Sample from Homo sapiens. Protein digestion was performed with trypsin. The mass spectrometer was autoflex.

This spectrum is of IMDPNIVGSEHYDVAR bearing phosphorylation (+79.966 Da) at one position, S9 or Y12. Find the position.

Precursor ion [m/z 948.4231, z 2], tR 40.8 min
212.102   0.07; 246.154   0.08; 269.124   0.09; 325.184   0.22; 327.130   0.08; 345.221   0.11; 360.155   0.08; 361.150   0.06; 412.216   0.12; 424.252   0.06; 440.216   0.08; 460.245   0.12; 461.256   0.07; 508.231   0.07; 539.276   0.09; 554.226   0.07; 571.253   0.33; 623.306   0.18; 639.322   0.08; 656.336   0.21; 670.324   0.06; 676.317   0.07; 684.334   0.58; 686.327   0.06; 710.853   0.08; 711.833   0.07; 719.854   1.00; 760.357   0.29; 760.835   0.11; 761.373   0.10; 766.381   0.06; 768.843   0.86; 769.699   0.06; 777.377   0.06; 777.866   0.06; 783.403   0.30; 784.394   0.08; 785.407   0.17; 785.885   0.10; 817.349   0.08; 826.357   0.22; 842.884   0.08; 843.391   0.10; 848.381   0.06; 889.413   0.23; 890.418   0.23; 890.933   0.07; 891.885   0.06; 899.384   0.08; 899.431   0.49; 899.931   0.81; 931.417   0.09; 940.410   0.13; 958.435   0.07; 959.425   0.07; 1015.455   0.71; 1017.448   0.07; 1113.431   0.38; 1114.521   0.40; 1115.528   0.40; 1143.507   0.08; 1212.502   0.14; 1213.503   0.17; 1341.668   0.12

The modification is assigned to S9: IMDPNIVGS[+79.9663]EHYDVAR. It is S9, and not Y12, that fits y5 at 623.306 and y7 at 889.413.

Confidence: secure, 99%
Matched peaks: 212.102 -> int. PN; 246.154 -> y2; 325.184 -> int. PNI; 327.130 -> int. DPN; 345.221 -> y3; 360.155 -> b3; 424.252 -> int. PNIV; 460.245 -> y4; 508.231 -> y9-H3PO4++; 554.226 -> b5-NH3; 571.253 -> b5; 623.306 -> y5; 656.336 -> a6; 684.334 -> b6; 719.854 -> y13-H3PO4++; 766.381 -> b7-NH3; 768.843 -> y13++; 777.377 -> y14-H3PO4++; 783.403 -> b7; 826.357 -> y14++; 842.884 -> y15-H3PO4++; 843.391 -> y15-H3PO4++ isotope; 889.413 -> y7; 890.418 -> y7 isotope; 891.885 -> y15++; 899.431 -> precursor-H3PO4++; 899.931 -> precursor-H3PO4++ isotope; 958.435 -> y8-H3PO4; 1015.455 -> y9-H3PO4; 1113.431 -> y9; 1114.521 -> y10-H3PO4; 1115.528 -> y10-H3PO4 isotope; 1212.502 -> y10; 1213.503 -> y10 isotope; 1341.668 -> y12-H3PO4